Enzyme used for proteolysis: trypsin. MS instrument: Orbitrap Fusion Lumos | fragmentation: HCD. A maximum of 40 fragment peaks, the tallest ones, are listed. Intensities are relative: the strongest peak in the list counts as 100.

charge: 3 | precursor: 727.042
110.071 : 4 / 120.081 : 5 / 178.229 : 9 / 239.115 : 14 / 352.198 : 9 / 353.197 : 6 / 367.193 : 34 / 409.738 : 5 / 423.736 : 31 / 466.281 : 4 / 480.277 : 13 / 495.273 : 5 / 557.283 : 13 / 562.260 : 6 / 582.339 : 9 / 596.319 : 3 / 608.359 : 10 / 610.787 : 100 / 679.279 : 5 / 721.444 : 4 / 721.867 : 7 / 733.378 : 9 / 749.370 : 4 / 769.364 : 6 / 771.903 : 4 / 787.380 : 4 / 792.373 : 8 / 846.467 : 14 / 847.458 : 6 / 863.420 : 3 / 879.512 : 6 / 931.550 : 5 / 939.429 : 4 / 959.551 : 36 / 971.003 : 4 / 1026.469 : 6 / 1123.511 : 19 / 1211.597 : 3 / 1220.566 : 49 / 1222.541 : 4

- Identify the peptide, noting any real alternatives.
  #1 THLPFHLLPPSFLEENC(cam)K, firm, 99%

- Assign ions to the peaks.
  110.07 = immonium H; 120.08 = immonium F; 239.12 = b(2); 352.20 = b(3); 367.19 = b(6)++; 423.74 = b(7)++; 480.28 = b(8)++; 495.27 = int(HLPF); 562.26 = y(9)++; 596.32 = b(5); 608.36 = int(PFHLL); 610.79 = y(10)++; 679.28 = y(5); 733.38 = b(6); 846.47 = b(7); 931.55 = a(8); 939.43 = y(7); 959.55 = b(8); 971.00 = y(16)++; 1026.47 = y(8); 1123.51 = y(9); 1220.57 = y(10)

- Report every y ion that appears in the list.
  y5, y7, y8, y9, y10 and y16.

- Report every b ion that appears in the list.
  b2, b3, b5, b6, b7 and b8.

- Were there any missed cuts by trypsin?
  None were missed.

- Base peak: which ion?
  The annotation at m/z 610.787 is y(10)++, which stands for the last 10 residues (PPSFLEENCK), charge 2+.